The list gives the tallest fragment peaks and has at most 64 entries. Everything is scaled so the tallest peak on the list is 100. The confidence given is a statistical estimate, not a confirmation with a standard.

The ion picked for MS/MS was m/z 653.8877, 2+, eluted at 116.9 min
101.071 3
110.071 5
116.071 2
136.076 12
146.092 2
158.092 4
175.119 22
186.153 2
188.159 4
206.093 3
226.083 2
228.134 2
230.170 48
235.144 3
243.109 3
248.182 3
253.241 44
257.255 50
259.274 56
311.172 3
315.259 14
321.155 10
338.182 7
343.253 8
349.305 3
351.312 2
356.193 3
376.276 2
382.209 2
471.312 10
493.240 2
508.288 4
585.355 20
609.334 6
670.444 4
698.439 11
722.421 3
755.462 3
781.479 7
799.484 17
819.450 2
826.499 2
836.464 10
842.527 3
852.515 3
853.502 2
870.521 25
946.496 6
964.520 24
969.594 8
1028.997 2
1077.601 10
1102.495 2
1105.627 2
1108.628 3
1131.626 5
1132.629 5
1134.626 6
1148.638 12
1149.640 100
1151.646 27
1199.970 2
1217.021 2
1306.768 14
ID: (+229.16)-IQNLTAVYR
ID confidence: 0.99
Alternative assignments: nothing close
Theoretical neutral mass: 1305.7608 Da; Bonds covered: 8 of 8; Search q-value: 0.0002; Protein match: Filamin (MGAL_10B000650, A0A8B6DL76); Protein positions: 476-484
Fragment ions: whole tag 230.170; b6 870.521; y8 964.520; y1 175.119; b3 585.355; b5 799.484; a1 315.259; parent 1306.768; imm. Y 136.076; b4 698.439; b2 471.312; y7 836.464; y2-17 321.155; b1 343.253; b7 969.594; b5-18 781.479; y2 338.182; y5 609.334; a4 670.444; y4 508.288; y1-17 158.092; internal QNL 356.193; imm. Q 101.071; y6 722.421; a6 842.527; b6-18 852.515; b6-17 853.502

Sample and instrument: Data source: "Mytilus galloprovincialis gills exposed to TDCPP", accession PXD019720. Organism(s): Mytilus galloprovincialis. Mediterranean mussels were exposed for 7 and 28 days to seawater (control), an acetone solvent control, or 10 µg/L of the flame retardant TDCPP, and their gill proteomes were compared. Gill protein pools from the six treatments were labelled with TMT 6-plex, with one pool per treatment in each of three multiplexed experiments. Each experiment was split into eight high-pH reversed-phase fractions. Sample conditions: run type: fraction series; material: gills; mixed conditions: control, solvent control (acetone) and TDCPP 10 µg/L at 7 and 28 days; extract: high pH reversed-phase peptide fraction; fraction: fraction 7. The digest was prepared with trypsin. For these measurements the instrument was LTQ Orbitrap Elite.